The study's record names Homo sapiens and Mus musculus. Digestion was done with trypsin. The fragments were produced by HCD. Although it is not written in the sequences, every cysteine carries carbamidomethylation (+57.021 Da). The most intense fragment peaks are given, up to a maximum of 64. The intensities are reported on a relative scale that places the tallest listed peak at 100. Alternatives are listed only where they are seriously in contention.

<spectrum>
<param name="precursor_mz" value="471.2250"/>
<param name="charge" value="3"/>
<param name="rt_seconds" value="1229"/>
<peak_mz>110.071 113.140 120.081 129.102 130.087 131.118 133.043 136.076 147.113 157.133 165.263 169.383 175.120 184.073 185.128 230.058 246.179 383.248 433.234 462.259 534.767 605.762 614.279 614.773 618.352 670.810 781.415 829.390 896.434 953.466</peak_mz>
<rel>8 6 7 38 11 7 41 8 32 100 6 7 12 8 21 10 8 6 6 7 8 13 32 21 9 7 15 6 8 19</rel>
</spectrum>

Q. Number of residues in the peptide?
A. 12 residues.

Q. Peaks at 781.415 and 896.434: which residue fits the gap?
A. The separation is 115.019, consistent with aspartate (D) at residue mass 115.027.

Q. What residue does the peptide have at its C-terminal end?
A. K, that is, lysine.

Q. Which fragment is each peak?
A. a2 157.133, C(cam) immonium 133.043, y1-H2O 129.102, y1 147.113, y10(2+) 614.279, b2 185.128, y8 953.466, y6 781.415, y10-NH3(2+) 605.762, y1-NH3 130.087, y5 618.352, Y immonium 136.076, y7 896.434, y2 246.179, y11(2+) 670.810

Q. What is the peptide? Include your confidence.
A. ALCNGDYDRTVK [confident, 99%]

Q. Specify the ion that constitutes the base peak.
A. m/z 157.133 is identified as a2, representing the first 2 residues (AL), charge 1+, minus CO.

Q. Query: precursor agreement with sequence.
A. The theoretical m/z is 471.2260, which gives an error of -2.1 ppm.

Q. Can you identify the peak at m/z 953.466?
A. m/z 953.466 = y8; the last 8 residues (GDYDRTVK), charge 1+.

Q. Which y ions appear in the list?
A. y1, y2, y5, y6, y7, y8, y10 and y11.